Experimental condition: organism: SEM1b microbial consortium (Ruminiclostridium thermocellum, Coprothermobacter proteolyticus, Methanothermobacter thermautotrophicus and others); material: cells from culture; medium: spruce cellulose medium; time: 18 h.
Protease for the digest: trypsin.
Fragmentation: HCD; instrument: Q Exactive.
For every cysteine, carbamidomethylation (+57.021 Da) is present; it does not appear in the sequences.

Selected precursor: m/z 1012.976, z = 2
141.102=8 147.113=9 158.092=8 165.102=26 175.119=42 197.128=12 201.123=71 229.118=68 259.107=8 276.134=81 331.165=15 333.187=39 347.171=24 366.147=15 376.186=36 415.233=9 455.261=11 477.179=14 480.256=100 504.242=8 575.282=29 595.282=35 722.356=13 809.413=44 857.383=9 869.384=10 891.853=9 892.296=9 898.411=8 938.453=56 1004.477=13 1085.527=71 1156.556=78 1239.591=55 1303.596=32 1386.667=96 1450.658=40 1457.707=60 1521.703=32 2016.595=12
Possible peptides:
- DLFQAFM(ox)AFETLDFSAR (firm, 99%)
PTMs: oxidation on M7; Chemical formula: C93H133N21O28S; Calculated monoisotopic mass: 2023.9350 Da; Matched intensity: 87%; Cleavages seen: 13 of 16; Protein match: L-fuculose phosphate aldolase FucA (fucA, L7VR51); Observed mass: 2023.937 Da; Residues whose order the peaks leave open: D1-L2, T11-L12, S15-A16
Assigned peaks: 175.119 (y(1)), 333.187 (y(3)), 480.256 (y(4)), 595.282 (y(5)), 809.413 (y(7)), 938.453 (y(8)), 1085.527 (y(9)), 1156.556 (y(10)), 1303.596 (y(11)), 1450.658 (y(12)), 1521.703 (y(13)), 229.118 (b(2)), 376.186 (b(3)), 504.242 (b(4)), 575.282 (b(5)), 722.356 (b(6)), 869.384 (b(7)), 158.092 (y(1)-NH3), 1239.591 (y(11)-CH4SO), 1386.667 (y(12)-CH4SO), 1457.707 (y(13)-CH4SO), 201.123 (a(2)), 276.134 (internal-FQ), 347.171 (internal-FQA), 366.147 (internal-AFM(ox))